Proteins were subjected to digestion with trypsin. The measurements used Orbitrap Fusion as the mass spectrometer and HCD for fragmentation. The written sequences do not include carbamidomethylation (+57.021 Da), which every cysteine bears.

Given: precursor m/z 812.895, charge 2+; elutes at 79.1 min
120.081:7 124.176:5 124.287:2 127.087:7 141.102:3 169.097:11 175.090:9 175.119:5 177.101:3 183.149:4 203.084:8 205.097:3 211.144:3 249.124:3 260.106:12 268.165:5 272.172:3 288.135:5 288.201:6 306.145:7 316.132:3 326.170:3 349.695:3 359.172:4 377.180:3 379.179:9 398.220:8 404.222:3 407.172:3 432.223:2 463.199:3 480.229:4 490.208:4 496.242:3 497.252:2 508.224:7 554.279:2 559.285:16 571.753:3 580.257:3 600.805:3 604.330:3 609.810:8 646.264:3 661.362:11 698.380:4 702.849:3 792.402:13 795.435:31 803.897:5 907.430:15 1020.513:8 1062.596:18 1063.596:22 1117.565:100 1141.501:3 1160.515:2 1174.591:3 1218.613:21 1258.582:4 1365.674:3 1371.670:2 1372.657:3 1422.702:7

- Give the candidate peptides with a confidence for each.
  AMGFTPLDMGSLASAR, firm

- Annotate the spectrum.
  175.119	y(1)
404.222	y(4)
661.362	y(7)
792.402	y(8)
907.430	y(9)
1020.513	y(10)
1117.565	y(11)
559.285	y(11)^2
1218.613	y(12)
609.810	y(12)^2
1365.674	y(13)
1422.702	y(14)
203.084	b(2)
260.106	b(3)
407.172	b(4)
508.224	b(5)
600.805	y(12)-H2O^2
702.849	y(14)-H2O^2
490.208	b(5)-H2O
175.090	a(2)
379.179	a(4)
480.229	a(5)
177.101	int(GF-CO)
183.149	int(PL-CO)
205.097	int(GF)
211.144	int(PL)
249.124	int(FT)
288.135	int(GFT-H2O)
306.145	int(GFT)
326.170	int(PLD)
120.081	imm. F

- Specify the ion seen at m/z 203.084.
  m/z 203.084 is identified as b(2), representing the first 2 residues (AM), charge 1+.

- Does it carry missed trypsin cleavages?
  The peptide contains none.